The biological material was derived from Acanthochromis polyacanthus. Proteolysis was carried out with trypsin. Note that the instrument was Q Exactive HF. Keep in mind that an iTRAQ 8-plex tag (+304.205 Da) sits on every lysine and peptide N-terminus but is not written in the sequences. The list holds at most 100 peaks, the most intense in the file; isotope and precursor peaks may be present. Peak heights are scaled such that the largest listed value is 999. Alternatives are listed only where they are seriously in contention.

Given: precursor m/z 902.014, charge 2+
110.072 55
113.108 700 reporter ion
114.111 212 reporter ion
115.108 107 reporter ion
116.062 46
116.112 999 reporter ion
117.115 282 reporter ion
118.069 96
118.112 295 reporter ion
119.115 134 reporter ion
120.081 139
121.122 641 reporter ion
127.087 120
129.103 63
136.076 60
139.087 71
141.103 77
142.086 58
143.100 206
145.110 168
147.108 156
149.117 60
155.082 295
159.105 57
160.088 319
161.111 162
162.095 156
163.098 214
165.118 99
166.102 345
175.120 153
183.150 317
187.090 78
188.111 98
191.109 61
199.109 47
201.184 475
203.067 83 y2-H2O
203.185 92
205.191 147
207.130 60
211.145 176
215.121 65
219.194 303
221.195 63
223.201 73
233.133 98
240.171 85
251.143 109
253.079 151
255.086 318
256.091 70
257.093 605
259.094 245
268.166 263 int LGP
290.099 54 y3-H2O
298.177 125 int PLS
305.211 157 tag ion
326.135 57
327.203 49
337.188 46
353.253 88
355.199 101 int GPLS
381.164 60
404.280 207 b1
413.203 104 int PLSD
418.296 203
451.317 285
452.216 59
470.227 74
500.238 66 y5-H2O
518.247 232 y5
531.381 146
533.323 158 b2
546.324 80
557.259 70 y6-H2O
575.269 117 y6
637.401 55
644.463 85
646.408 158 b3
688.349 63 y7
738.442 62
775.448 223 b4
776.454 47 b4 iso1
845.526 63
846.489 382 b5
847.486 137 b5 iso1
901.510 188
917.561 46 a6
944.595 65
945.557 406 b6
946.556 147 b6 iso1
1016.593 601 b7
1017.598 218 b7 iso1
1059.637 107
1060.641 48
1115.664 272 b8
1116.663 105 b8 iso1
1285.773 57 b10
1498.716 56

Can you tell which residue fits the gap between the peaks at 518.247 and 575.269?
The distance between the peaks is 57.022, which fits the residue mass of glycine (G), 57.021.

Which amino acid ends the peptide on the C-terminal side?
Residue: serine (S).

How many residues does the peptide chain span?
Residues: 15.

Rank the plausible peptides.
VEIEAVAVLGPLSDS
Confidence in the match: high, 90%